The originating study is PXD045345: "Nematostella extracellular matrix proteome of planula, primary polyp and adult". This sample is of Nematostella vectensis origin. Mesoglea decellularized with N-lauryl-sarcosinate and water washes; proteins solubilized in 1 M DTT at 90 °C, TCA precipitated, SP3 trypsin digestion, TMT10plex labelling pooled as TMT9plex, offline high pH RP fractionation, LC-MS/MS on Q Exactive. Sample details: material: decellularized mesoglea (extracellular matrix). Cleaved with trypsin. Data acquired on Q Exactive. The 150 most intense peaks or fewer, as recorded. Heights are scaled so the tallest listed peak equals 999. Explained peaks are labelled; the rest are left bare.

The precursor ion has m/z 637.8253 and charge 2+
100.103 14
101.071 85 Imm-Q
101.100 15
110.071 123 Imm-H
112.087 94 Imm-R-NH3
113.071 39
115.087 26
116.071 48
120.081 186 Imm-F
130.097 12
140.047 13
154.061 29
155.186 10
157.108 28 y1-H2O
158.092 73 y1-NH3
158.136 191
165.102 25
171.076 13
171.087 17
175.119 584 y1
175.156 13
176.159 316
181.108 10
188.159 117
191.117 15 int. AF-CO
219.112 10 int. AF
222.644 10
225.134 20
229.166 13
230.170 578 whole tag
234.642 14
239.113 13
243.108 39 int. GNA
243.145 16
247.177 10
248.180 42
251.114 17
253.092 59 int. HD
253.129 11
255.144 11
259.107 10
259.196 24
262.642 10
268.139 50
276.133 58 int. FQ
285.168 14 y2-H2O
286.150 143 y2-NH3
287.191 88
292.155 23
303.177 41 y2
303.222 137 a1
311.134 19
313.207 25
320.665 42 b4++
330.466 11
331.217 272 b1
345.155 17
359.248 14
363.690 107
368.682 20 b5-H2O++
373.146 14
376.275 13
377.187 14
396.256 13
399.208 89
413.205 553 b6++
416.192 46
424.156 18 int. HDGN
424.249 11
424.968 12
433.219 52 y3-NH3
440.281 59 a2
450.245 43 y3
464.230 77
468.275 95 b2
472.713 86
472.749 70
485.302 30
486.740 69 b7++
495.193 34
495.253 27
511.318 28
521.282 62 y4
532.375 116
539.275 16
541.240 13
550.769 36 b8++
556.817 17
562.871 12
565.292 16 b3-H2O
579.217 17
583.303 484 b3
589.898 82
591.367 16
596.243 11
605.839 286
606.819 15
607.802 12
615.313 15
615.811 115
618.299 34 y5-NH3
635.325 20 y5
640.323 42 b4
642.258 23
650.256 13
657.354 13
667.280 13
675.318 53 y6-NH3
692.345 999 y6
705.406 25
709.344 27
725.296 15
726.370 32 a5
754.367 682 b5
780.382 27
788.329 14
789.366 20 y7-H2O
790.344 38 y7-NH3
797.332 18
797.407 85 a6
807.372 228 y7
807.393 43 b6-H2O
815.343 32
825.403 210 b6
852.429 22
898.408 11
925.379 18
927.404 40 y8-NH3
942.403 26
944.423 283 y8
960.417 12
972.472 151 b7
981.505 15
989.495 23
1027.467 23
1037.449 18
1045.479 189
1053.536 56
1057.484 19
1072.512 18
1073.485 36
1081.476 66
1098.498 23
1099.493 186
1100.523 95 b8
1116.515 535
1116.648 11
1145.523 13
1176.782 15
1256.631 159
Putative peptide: [+229.1629]-THDGNAFQR (confidence 99%)
Molecular formula: C51[13C]4H84N17[15N]O17 | Precursor mass error: -0.5 ppm | Matched intensity: 61% | Bonds covered: 8 of 8 | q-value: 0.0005 | Protein match: Hemicentin-1-like von Willebrand factor A domain-containing protein (NEMVEDRAFT_v1g207416, A7S664) | Residues: 916-924 | Species: Nematostella vectensis | Observed mass: 1273.636 Da